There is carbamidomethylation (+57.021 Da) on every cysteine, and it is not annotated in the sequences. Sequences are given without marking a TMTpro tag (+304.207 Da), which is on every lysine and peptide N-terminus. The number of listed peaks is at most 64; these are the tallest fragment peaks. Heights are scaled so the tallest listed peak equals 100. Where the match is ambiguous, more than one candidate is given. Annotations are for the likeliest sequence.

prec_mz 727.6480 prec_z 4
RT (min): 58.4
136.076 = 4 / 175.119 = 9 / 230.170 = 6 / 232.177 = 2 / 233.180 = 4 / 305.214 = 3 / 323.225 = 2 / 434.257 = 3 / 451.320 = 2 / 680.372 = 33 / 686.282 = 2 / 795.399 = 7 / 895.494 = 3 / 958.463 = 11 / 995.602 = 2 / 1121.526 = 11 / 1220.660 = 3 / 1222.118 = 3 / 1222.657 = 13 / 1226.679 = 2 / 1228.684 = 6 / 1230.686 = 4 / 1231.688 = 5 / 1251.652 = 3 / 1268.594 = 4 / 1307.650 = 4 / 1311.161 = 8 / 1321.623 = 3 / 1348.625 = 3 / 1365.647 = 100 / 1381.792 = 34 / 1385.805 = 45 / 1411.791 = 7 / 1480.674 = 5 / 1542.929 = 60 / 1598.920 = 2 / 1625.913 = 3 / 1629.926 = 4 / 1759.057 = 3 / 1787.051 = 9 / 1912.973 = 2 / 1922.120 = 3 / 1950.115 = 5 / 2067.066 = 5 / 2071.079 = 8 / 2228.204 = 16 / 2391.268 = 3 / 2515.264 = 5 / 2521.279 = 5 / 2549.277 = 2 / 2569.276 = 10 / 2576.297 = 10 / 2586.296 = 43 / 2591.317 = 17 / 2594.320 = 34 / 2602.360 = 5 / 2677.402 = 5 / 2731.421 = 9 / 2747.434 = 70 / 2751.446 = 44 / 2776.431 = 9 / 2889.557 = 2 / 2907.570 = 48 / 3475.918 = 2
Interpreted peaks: y1 +R 175.119, y5 680.372, y6 +D 795.399, y7 +Y 958.463, y8 +Y 1121.526, y9 +F 1268.594, y10 +P 1365.647, y11 +D 1480.674, y12 +K 1912.973, b1 +E 434.257, b3 +KE 995.602, b5 +KD 1542.929, b7 +PF 1787.051, b8 +Y 1950.115, b10 +YD 2228.204, b11 +Y 2391.268, y10-NH3 1348.625, b12-NH3^2+ 1251.652, b13-H2O 2602.360, a7 1759.057, a8 1922.120, precursor 2907.570, int(PFYYD) 686.282, immonium Y 136.076, whole tag 305.214
Putative peptide: EKEKDPFYYDYQTLR (0.99)
Molecular formula: C116[13C]21H206N24[15N]6O38 | Theoretical neutral mass: 2906.5636 Da | Share of listed intensity explained: 44% | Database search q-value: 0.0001 | Organism: Rattus norvegicus | Observed mass: 2906.563 Da | Order taken from the database: K2-E3, Q12-L14

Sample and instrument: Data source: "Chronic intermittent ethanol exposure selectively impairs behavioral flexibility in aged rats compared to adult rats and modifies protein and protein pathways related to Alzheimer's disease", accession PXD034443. The sample was sourced from Rattus norvegicus. Protease used: trypsin. The instrument used was Q Exactive HF.